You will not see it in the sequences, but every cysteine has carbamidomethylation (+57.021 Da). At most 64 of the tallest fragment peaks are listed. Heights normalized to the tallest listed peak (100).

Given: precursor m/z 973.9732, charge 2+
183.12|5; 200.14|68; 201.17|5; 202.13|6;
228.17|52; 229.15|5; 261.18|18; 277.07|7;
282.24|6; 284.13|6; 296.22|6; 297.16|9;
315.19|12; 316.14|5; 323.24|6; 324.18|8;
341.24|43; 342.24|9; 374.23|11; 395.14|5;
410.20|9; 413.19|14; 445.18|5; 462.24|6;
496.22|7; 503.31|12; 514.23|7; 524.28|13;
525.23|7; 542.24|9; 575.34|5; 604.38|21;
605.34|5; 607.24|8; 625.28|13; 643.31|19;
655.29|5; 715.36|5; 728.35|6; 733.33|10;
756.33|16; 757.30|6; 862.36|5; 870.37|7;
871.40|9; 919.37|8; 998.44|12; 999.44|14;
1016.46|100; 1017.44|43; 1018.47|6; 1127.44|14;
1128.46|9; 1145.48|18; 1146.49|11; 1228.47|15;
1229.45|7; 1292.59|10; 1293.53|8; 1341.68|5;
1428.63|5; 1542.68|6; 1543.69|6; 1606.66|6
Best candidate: NLINSLM[Oxidation]EPGEETELNK
Confidence in the match: near certain, 99%
Modifications: oxidation on M7 | Chemical formula: C81H135N21O32S | Calculated monoisotopic mass: 1945.9303 Da | Bonds covered: 13 of 16 | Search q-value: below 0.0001 | From protein: Methyltransferase type 12 (Tery_1776, Q114N9) | Location: 260-276 | Species: Trichodesmium erythraeum | Neutral mass: 1945.932 Da
Marked peaks: a2 = 200.14 | b2 = 228.17 | y2 = 261.18 | b3-H2O = 323.24 | b3-NH3 = 324.18 | b3 = 341.24 | y3 = 374.23 | y4 = 503.31 | a5 = 514.23 | b5-H2O = 524.28 | b5 = 542.24 | y5 = 604.38 | y5+i = 605.34 | b6 = 655.29 | y6-H2O = 715.36 | y6 = 733.33 | y7 = 862.36 | y8 = 919.37 | y9-H2O = 998.44 | y9-NH3 = 999.44 | y9 = 1016.46 | y9+i = 1017.44 | y10 = 1145.48 | y10+i = 1146.49 | y11 = 1292.59 | y11+i = 1293.53 | y14 = 1606.66

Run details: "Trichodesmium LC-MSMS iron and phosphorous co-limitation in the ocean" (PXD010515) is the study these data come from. The sample was obtained from Trichodesmium erythraeum IMS101. Sample conditions: strain: IMS101. Proteolysis: trypsin. Recorded on Orbitrap Fusion. Fragment masses are of low resolution, good to about 0.5 m/z.